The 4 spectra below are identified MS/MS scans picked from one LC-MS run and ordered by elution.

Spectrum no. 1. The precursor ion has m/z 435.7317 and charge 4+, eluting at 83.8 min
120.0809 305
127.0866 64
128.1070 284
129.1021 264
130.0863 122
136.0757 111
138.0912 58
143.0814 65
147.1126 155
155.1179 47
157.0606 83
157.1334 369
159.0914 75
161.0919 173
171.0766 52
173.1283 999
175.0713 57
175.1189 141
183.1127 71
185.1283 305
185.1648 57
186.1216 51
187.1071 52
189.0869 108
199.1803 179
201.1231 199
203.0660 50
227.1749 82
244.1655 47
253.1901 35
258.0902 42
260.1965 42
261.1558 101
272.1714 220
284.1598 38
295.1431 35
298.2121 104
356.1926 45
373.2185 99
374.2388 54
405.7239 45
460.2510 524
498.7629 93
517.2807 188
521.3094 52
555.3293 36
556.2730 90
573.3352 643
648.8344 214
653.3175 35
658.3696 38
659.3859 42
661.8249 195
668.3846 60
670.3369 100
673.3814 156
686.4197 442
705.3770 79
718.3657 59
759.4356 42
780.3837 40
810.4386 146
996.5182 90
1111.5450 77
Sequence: (carb)-VTSLGKDWHRPC(cam)LK 99%
Precursor mass error: +2.3 ppm
Bond coverage: 10 of 13
Taxon: Homo sapiens
Measured neutral mass: 1738.898 Da
Peaks accounted for:
| m/z | ion |
|---|---|
| 129.1021 | y1-H2O |
| 130.0863 | y1-NH3 |
| 143.0814 | b1 |
| 147.1126 | y1 |
| 159.0914 | immonium W |
| 260.1965 | y2 |
| 405.7239 | y6++ |
| 498.7629 | y7++ |
| 517.2807 | y4 |
| 556.2730 | y8++ |
| 648.8344 | y10++ |
| 673.3814 | y5 |
| 705.3770 | y11++ |
| 810.4386 | y6 |
| 996.5182 | y7 |
| 1111.5450 | y8 |

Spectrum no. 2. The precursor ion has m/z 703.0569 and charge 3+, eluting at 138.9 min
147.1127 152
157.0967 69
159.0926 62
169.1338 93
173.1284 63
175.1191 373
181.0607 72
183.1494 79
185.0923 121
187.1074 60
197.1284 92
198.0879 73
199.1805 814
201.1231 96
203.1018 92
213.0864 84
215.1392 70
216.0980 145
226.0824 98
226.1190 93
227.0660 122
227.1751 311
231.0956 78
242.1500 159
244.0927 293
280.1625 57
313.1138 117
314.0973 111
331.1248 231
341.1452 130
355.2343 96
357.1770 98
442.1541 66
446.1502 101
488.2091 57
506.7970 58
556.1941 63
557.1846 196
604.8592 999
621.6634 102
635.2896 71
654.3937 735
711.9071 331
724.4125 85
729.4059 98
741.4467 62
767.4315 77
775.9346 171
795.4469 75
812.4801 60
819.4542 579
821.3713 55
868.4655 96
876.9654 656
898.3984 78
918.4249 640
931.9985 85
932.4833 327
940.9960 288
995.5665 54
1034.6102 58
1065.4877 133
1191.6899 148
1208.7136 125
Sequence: LLQDSQDVPVTVAPLRAER 99%
Precursor mass error: +2.6 ppm
Bond coverage: 10 of 18
Taxon: Homo sapiens
Measured neutral mass: 2106.149 Da
Peaks accounted for:
| m/z | ion |
|---|---|
| 169.1338 | internal-VP-CO |
| 173.1284 | internal-VT-CO |
| 175.1191 | y1 |
| 197.1284 | internal-VP |
| 198.0879 | internal-SQ-H2O |
| 199.1805 | a2 |
| 201.1231 | internal-VT |
| 216.0980 | internal-SQ |
| 227.1751 | b2 |
| 242.1500 | internal-LQ |
| 244.0927 | internal-QD |
| 313.1138 | internal-QDS-H2O |
| 331.1248 | internal-QDS |
| 355.2343 | b3 |
| 357.1770 | internal-LQD |
| 446.1502 | internal-DSQD |
| 506.7970 | y9++ |
| 604.8592 | y11++ |
| 654.3937 | y12++ |
| 711.9071 | y13++ |
| 724.4125 | y6-NH3 |
| 775.9346 | y14++ |
| 795.4469 | y7-NH3 |
| 812.4801 | y7 |
| 819.4542 | y15++ |
| 876.9654 | y16++ |
| 931.9985 | y17-H2O++ |
| 932.4833 | y17-NH3++ |
| 940.9960 | y17++ |
| 995.5665 | y9-NH3 |
| 1191.6899 | y11-NH3 |
| 1208.7136 | y11 |

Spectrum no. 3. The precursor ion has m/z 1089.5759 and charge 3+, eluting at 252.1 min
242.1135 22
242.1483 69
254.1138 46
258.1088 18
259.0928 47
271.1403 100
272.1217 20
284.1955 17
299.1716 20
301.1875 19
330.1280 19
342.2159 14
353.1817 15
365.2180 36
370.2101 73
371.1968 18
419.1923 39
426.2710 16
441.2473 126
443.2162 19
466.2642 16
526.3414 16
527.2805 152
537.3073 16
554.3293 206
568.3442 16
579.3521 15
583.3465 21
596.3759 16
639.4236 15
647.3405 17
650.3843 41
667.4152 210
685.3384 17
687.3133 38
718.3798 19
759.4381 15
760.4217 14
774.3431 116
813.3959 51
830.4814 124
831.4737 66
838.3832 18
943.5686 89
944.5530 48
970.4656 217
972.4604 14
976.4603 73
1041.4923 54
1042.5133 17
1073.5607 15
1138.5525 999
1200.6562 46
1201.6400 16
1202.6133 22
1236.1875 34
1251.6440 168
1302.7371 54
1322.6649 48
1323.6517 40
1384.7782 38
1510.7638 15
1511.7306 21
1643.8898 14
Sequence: AAQVALLYLQELAEELSTALPAPVSC(cam)PEGPK with an M+1 precursor 90%
Bond coverage: 19 of 30
Taxon: Homo sapiens
Measured neutral mass: 3265.706 Da (M+1 peak)
Peaks accounted for:
| m/z | ion |
|---|---|
| 242.1483 | internal-LQ |
| 254.1138 | b3-NH3 |
| 258.1088 | internal-QE |
| 259.0928 | internal-EE |
| 271.1403 | b3 |
| 284.1955 | internal-VAL |
| 299.1716 | internal-AQV |
| 301.1875 | y3 |
| 330.1280 | internal-AEE |
| 342.2159 | a4 |
| 353.1817 | b4-NH3 |
| 365.2180 | internal-PAPV |
| 370.2101 | b4 |
| 441.2473 | b5 |
| 443.2162 | internal-ELAE |
| 527.2805 | y5 |
| 537.3073 | b6-NH3 |
| 554.3293 | b6 |
| 639.4236 | a7 |
| 650.3843 | b7-NH3 |
| 667.4152 | b7 |
| 687.3133 | y6 |
| 774.3431 | y7 |
| 830.4814 | b8 |
| 943.5686 | b9 |
| 970.4656 | y9 |
| 1041.4923 | y10 |
| 1138.5525 | y11 |
| 1200.6562 | b11 |
| 1251.6440 | y12 |
| 1322.6649 | y13 |
| 1384.7782 | b13 |
| 1510.7638 | y15 |

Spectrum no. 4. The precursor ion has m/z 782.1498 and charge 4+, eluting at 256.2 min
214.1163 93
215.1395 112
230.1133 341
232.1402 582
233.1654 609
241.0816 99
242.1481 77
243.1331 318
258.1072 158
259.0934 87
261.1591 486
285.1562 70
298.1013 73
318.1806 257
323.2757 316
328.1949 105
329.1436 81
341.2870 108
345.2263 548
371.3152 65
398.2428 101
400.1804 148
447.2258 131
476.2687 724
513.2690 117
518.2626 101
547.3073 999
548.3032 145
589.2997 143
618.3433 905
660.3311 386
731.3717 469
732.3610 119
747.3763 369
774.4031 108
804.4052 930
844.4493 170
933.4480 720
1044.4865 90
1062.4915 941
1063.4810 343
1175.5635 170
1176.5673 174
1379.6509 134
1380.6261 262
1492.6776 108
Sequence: LFADAAAALQGFQTQVLGFIEEGEAAMLGR with an M+1 precursor 85%
Bond coverage: 18 of 29
Taxon: Homo sapiens
Measured neutral mass: 3124.570 Da (M+1 peak)
Peaks accounted for:
| m/z | ion |
|---|---|
| 215.1395 | internal-IE-CO |
| 230.1133 | internal-QT |
| 232.1402 | y2 |
| 233.1654 | a2 |
| 241.0816 | internal-EE-H2O |
| 242.1481 | internal-LQ |
| 243.1331 | internal-IE |
| 258.1072 | internal-ADA |
| 259.0934 | internal-EE |
| 261.1591 | b2 |
| 285.1562 | internal-AAAA |
| 318.1806 | internal-LGF |
| 328.1949 | y3-NH3 |
| 329.1436 | internal-ADAA |
| 345.2263 | y3 |
| 398.2428 | internal-QVLG |
| 447.2258 | b4 |
| 476.2687 | y4 |
| 518.2626 | b5 |
| 547.3073 | y5 |
| 589.2997 | b6 |
| 618.3433 | y6 |
| 660.3311 | b7 |
| 731.3717 | b8 |
| 747.3763 | y7 |
| 804.4052 | y8 |
| 844.4493 | b9 |
| 933.4480 | y9 |
| 1044.4865 | y10-H2O |
| 1062.4915 | y10 |
| 1175.5635 | y11 |
| 1176.5673 | y11 isotope |
| 1379.6509 | y13 |

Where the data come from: The origin of the sample is Homo sapiens. Experimental condition: material: cell line; strain: OVKATE. The protease used was trypsin. Dissociation method: HCD.